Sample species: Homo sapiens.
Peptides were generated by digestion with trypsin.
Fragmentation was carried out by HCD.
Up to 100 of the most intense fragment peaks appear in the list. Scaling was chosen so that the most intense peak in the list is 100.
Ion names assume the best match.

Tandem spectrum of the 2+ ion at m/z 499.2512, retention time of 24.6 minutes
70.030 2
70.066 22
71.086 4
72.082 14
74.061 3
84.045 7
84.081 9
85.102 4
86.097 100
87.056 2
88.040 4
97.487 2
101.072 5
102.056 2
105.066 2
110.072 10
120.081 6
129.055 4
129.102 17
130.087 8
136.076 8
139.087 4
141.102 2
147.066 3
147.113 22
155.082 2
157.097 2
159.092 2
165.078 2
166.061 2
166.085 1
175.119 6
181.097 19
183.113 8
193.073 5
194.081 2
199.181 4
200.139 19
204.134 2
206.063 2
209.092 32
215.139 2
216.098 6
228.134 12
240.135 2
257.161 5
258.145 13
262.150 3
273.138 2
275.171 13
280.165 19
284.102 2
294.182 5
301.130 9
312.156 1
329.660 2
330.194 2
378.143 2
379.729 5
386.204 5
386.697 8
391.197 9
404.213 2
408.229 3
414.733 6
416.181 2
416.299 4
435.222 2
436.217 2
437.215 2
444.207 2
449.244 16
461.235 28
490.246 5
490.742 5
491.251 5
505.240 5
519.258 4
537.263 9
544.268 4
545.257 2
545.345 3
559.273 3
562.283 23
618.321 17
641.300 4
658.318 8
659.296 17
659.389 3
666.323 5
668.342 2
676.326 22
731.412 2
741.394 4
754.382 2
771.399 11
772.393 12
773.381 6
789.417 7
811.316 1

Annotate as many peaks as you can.
147.113,y1
275.171,y2
404.213,y3
461.235,y4
562.283,y5
676.326,y6
789.417,y7
209.092,b2
436.217,b4
537.263,b5
129.102,y1-H2O
130.087,y1-NH3
257.161,y2-H2O
258.145,y2-NH3
386.204,y3-H2O
444.207,y4-NH3
544.268,y5-H2O
545.257,y5-NH3
658.318,y6-H2O
659.296,y6-NH3
329.660,y6-H2O++
771.399,y7-H2O
386.697,y7-NH3++
435.222,y8-NH3++
519.258,b5-H2O
84.045,a1
181.097,a2
294.182,a3
490.246,precursor-H2O++
490.742,precursor-NH3++
200.139,internal-LN-CO
216.098,internal-NT
228.134,internal-LN
70.066,imm(P)
74.061,imm(T)
84.081,imm(K-NH3)
86.097,imm(L/I)
87.056,imm(N)
101.072,imm(Q)
102.056,imm(E)

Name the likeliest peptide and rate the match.
[-17.0265]-QPLNTGEQK
Conf.: confident
Competing matches: none

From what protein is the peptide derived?
Ubiquitin carboxyl-terminal hydrolase 34 (USP34, Q70CQ2), residues 1969 to 1977.

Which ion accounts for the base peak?
The peak at m/z 86.097 comes from imm(L/I), that is, the immonium ion of leucine or isoleucine.